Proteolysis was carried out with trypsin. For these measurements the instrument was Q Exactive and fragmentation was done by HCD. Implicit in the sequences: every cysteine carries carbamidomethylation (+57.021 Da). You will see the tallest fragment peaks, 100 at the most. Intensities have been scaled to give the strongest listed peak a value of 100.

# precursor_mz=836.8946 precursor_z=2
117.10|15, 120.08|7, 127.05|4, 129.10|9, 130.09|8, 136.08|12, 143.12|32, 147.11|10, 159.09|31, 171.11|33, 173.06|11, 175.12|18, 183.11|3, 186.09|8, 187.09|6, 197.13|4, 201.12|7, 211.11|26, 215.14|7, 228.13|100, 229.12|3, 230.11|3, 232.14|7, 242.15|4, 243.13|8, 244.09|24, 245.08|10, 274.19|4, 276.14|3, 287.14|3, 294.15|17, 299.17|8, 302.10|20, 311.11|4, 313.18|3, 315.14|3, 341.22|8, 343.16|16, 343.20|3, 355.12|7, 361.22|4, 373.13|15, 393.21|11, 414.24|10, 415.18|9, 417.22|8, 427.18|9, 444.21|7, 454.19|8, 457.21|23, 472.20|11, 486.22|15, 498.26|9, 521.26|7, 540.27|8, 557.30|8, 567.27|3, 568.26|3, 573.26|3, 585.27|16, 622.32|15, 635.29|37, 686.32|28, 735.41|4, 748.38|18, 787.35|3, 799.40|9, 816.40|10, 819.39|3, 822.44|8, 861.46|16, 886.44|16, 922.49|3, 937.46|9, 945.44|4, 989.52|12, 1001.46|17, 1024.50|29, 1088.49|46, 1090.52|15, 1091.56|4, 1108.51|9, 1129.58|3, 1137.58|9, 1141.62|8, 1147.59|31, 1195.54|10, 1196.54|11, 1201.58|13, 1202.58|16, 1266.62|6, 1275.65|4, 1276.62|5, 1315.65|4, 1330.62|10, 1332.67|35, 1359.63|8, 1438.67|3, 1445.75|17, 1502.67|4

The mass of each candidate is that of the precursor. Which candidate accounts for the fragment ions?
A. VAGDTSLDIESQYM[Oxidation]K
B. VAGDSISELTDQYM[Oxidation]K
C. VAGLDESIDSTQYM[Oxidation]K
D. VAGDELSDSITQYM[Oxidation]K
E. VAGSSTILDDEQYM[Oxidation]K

VAGDELSDSITQYM[Oxidation]K, choice D. Matched b and y fragment ions: 13 for A, 11 for B, 12 for C, 16 for D and 9 for E.

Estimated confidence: 99%
Peak identities: y1 = 147.11; y2 = 294.15; y3 = 457.21; y4 = 585.27; y5 = 686.32; y6 = 799.40; y7 = 886.44; y8 = 1001.46; y10 = 1201.58; y11 = 1330.62; y13 = 1502.67; b2 = 171.11; b3 = 228.13; b4 = 343.16; b5 = 472.20; b8 = 787.35; y1-18 = 129.10; y1-17 = 130.09; y2-18 = 276.14; y3-64 = 393.21; y5-64 = 622.32; y6-64 = 735.41; y7-64 = 822.44; y8-64 = 937.46; y9-64 = 1024.50; y10-64 = 1137.58; y11-64 = 1266.62; y13-64 = 1438.67; b5-18 = 454.19; a2 = 143.12; a5 = 444.21; int(AGD) = 244.09; int(GDE) = 302.10; int(ITQ) = 343.20; int(AGDE) = 373.13; int(GDEL) = 415.18; imm. Y = 136.08; y10 iso1 = 1202.58